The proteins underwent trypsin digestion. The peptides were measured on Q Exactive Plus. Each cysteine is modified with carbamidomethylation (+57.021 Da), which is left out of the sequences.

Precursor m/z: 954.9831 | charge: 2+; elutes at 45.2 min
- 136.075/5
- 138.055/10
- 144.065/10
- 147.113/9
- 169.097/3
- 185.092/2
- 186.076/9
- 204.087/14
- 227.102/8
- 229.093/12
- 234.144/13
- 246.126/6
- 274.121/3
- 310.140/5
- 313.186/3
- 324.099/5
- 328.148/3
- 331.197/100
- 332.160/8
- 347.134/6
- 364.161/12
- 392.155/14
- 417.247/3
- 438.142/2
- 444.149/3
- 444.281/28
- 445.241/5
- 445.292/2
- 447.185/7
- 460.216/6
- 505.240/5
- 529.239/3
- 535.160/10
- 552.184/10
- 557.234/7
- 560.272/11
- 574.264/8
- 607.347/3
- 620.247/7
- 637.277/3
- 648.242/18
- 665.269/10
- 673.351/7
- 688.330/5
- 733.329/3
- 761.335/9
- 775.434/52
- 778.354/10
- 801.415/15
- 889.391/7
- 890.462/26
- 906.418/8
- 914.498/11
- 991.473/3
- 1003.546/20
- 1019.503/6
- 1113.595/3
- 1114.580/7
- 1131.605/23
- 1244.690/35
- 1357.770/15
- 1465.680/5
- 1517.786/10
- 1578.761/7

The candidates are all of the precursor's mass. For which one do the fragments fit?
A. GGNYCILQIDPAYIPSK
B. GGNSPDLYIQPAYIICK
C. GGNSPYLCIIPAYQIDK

Choice A (GGNYCILQIDPAYIPSK). Ion types: b and y; matched: 21 for A, 2 for B and 2 for C.

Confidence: 0.99
Fragment ions: 136.075 [immonium Y], 147.113 [y1+], 169.097 [int(PA)], 185.092 [int(PS)], 229.093 [b3+], 234.144 [y2+], 246.126 [int(CI-CO)], 274.121 [int(CI)], 313.186 [y3-H2O+], 324.099 [int(YC)], 331.197 [y3+], 332.160 [int(PAY)], 364.161 [a4+], 392.155 [b4+], 438.142 [int(NYC)], 444.281 [y4+], 445.241 [int(PAYI)], 447.185 [int(DPAY)], 535.160 [b5-NH3+], 552.184 [b5+], 607.347 [y5+], 637.277 [a6+], 648.242 [b6-NH3+], 665.269 [b6+], 761.335 [b7-NH3+], 775.434 [y7+], 778.354 [b7+], 889.391 [b8-NH3+], 890.462 [y8+], 906.418 [b8+], 1003.546 [y9+], 1019.503 [b9+], 1113.595 [y10-H2O+], 1114.580 [y10-NH3+], 1131.605 [y10+], 1244.690 [y11+], 1357.770 [y12+], 1465.680 [b13+], 1517.786 [y13+], 1578.761 [b14+]